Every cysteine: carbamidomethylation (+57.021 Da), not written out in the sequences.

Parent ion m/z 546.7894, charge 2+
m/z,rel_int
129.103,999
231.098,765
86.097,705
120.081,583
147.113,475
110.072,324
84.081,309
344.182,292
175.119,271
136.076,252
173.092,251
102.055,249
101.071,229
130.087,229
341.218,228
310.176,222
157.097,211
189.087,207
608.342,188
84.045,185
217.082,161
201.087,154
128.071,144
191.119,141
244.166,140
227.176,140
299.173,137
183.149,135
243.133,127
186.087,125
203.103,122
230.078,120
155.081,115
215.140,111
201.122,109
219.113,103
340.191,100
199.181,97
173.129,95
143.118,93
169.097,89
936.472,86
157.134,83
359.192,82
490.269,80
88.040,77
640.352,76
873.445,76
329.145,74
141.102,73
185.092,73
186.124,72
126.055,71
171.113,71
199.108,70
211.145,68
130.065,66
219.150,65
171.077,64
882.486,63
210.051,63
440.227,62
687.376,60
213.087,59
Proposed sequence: GVN[Deamidated]NVGQIYK
Conf.: very low, 35%
Alternative assignments: GVNN[Deamidated]VGQIYK [very low, 25%]
Ion assignments under the best match: 147.113 (y1), 310.176 (y2), 608.342 (y5), 936.472 (y8), 157.097 (b2), 130.087 (y1-NH3), 129.103 (a2), 299.173 (int(GQI)), 329.145 (int(VN[Deamidated]N)), 84.045 (Q-NH3 immonium), 84.081 (K-NH3 immonium), 86.097 (L/I immonium), 101.071 (Q immonium), 136.076 (Y immonium)

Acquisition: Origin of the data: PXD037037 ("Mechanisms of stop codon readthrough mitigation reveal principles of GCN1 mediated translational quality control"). Species listed for the study: Caenorhabditis elegans and Homo sapiens. Protein cleavage by trypsin. Spectra from Q Exactive HF, fragmentation method HCD.